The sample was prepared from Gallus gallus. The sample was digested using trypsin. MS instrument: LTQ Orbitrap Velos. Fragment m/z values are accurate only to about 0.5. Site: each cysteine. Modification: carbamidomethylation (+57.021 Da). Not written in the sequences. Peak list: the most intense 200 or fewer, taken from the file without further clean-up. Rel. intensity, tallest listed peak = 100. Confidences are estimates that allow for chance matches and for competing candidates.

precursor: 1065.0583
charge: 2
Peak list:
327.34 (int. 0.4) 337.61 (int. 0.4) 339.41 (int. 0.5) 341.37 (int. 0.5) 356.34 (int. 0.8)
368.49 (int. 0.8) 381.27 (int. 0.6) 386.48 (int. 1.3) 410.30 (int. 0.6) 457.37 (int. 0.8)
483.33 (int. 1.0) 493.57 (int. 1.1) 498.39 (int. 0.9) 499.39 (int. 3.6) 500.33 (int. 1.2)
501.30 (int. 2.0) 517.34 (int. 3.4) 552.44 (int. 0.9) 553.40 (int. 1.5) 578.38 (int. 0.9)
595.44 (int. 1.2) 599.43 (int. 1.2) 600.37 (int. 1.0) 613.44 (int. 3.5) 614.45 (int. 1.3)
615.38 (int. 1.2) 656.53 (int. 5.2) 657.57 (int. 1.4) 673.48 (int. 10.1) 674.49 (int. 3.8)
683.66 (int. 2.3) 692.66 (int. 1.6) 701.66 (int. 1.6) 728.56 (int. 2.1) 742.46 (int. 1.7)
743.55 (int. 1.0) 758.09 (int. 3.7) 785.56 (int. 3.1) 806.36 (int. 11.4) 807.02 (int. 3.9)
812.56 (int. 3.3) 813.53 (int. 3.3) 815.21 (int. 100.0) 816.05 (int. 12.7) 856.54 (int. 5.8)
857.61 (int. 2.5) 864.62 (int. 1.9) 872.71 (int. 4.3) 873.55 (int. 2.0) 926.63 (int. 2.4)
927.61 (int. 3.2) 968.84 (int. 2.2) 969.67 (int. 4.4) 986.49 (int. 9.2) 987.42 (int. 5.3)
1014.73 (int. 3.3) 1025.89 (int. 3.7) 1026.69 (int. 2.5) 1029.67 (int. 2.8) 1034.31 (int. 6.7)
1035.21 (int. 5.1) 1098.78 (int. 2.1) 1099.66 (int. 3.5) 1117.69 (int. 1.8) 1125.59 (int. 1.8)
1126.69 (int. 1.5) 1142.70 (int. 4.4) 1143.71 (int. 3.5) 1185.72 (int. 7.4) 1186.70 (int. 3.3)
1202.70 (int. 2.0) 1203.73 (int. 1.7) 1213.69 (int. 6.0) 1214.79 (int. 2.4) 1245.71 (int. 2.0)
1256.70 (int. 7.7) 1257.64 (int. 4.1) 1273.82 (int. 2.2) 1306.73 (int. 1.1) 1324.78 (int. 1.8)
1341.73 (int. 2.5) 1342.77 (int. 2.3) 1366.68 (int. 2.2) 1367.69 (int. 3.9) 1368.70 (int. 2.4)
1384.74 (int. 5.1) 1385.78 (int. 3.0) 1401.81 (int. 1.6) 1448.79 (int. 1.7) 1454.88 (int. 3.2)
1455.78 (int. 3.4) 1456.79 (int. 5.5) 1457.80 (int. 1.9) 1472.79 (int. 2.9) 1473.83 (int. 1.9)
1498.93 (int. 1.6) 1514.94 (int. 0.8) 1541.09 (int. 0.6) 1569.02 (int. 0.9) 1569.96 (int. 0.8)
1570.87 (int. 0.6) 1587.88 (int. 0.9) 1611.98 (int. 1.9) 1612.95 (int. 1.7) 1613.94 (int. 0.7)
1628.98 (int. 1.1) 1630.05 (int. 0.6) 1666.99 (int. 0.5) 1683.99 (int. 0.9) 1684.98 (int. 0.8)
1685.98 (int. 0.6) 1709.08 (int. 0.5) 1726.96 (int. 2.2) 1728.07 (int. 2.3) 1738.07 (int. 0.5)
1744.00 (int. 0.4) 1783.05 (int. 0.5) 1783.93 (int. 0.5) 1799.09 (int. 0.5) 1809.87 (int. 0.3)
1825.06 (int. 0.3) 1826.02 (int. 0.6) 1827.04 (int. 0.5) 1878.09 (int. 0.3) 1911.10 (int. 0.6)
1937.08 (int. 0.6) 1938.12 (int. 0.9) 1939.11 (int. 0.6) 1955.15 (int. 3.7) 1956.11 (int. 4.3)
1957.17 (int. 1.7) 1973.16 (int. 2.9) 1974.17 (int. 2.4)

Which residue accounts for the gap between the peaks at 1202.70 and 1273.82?
The two peaks differ by 71.12; this matches alanine (A), residue mass 71.04.

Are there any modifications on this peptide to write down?
None.

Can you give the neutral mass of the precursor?
With 1.00728 as the proton mass, (m/z − 1.00728) × 2 = 2128.102 Da.

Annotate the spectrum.
517.34 y3+, 673.48 y5+, 1202.70 y10+, 1273.82 y11+, 758.09 y13++, 815.21 y14++, 872.71 y15++, 728.56 b7+, 927.61 b9+, 1456.79 b14+, 1955.15 b18+, 499.39 y3-H2O+, 969.67 y8-NH3+, 1185.72 y10-NH3+, 1384.74 y12-NH3+, 1726.96 y15-NH3+, 986.49 y8+ or y17++, 674.49 y5+ iso1, 1186.70 y10-NH3+ iso1, 1203.73 y10+ iso1, 1385.78 y12-NH3+ iso1, 1457.80 b14+ iso1, 1728.07 y15-NH3+ iso1, 1956.11 b18+ iso1

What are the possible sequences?
TGKVDNIQASELAEGVWRR
How sure: 99%
Other candidates: n/a

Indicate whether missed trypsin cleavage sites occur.
2 (after K3 and R18).